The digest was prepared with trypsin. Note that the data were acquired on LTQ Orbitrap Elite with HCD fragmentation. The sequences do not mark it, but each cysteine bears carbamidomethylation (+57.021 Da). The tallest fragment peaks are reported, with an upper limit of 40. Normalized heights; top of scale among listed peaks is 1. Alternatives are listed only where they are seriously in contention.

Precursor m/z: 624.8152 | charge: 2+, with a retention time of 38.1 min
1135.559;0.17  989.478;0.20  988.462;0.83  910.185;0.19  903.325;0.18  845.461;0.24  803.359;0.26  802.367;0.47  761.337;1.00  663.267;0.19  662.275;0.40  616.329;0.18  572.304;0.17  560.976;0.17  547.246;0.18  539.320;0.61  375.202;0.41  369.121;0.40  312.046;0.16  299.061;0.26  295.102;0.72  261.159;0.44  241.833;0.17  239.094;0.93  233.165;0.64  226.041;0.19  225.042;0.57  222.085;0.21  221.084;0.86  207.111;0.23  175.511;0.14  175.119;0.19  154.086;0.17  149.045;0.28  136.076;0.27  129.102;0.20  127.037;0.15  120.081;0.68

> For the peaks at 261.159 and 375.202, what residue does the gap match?
The gap amounts to 114.043; the matching residue is asparagine (N) at residue mass 114.043.

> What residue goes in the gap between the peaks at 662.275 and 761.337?
Taking the difference yields 99.062, in agreement with valine (V), residue mass 99.068.

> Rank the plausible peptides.
- IFNLVDENER	99%

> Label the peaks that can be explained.
120.081 imm F | 175.119 y1 | 233.165 a2 | 261.159 b2 | 375.202 b3 | 547.246 y4 | 662.275 y5 | 761.337 y6 | 988.462 y8

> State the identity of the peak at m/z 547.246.
The signal at m/z 547.246 corresponds to y4, namely the last 4 residues (ENER), charge 1+.

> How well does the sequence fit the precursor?
+1.0 ppm, based on a calculated m/z of 624.8146.

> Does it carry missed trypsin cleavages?
The peptide contains none.